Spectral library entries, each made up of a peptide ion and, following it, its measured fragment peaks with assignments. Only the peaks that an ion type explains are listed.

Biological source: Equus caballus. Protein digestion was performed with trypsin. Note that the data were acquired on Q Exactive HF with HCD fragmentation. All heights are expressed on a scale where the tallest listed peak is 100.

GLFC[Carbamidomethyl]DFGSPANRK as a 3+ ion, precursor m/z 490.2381
• 120.0809 → 100 = immonium F
• 129.1022 → 34 = y1-H2O+
• 130.0867 → 10 = y1-NH3+
• 133.0430 → 6 = immonium C(cam)
• 143.1179 → 68 = a2+
• 147.1127 → 16 = y1+
• 171.1129 → 12 = b2+
• 293.1764 → 14 = y5++
• 320.1246 → 6 = int(DFG)
• 423.1329 → 16 = int(FC[Carbamidomethyl]D)
• 438.7386 → 7 = y8++
• 488.2967 → 8 = y4+
• 568.3201 → 5 = y5-NH3+
• 576.2626 → 10 = y10++
• 585.3469 → 39 = y5+
• 649.8036 → 5 = y11++
• 672.3770 → 9 = y6+
• 729.3987 → 24 = y7+
• 876.4682 → 15 = y8+
• 991.4955 → 15 = y9+
Reliability: 99%

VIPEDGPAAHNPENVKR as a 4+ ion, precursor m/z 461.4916
• 102.0552 → 19 = immonium E
• 110.0715 → 86 = immonium H
• 112.0875 → 8 = immonium R-NH3
• 158.0928 → 9 = y1-NH3+
• 175.1190 → 60 = y1+
• 185.1649 → 100 = a2+
• 213.1594 → 24 = b2+
• 226.1177 → 13 = int(GPA)
• 240.1347 → 16 = int(PAA)
• 303.2135 → 10 = y2+
• 331.8442 → 10 = y8+++
• 341.1482 → 9 = int(NPE)
• 342.1290 → 17 = int(PED)
• 371.7143 → 22 = y6++
• 408.4515 → 15 = y15++++
• 408.7048 → 21 = y15++++ isotope
• 411.5544 → 12 = y11+++
• 430.5619 → 11 = y12+++
• 497.2651 → 24 = y8++
• 516.3300 → 28 = y4+
• 532.7849 → 11 = y9++
• 533.2889 → 13 = y9++ isotope
• 616.8281 → 17 = y11++
• 636.8301 → 10 = y12-NH3++
• 702.8502 → 16 = y13++
• 742.4215 → 93 = y6+
• 767.3737 → 13 = y14++
• 856.4637 → 40 = y7+
• 993.5226 → 16 = y8+
Reliability: 99%

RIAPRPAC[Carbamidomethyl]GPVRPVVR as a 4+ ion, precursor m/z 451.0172
• 112.0872 → 18 = immonium R-NH3
• 133.0426 → 9 = immonium C(cam)
• 157.1089 → 13 = y1-H2O+
• 158.0924 → 15 = y1-NH3+
• 175.1189 → 86 = y1+
• 235.6579 → 13 = y4++
• 274.1864 → 10 = y2+
• 297.6952 → 43 = b5++
• 313.2330 → 9 = a3+
• 341.2291 → 39 = b3+
• 403.2263 → 15 = y11+++
• 422.2523 → 13 = int(APRP)
• 440.2749 → 19 = y8++
• 444.5862 → 26 = b12+++
• 446.7616 → 56 = prec-NH3++++
• 447.0112 → 50 = prec-NH3++++ isotope
• 470.3081 → 82 = y4+
• 481.7520 → 9 = b9-NH3++
• 490.2661 → 70 = b9++
• 509.9650 → 16 = b14+++
• 510.2976 → 18 = b14+++ isotope
• 511.2937 → 30 = y14+++
• 520.2958 → 26 = y9++
• 542.9831 → 9 = b15+++
• 543.3221 → 13 = b15+++ isotope
• 548.9877 → 43 = y15+++
• 555.8129 → 19 = y10++
• 588.3287 → 22 = b11++
• 595.8264 → 9 = y11-NH3++
• 604.3400 → 100 = y11++
• 609.3892 → 12 = y5-NH3+
• 657.8625 → 10 = b12-NH3++
• 722.4084 → 11 = y13-NH3++
• 757.9213 → 11 = y14-NH3++
Reliability: 99%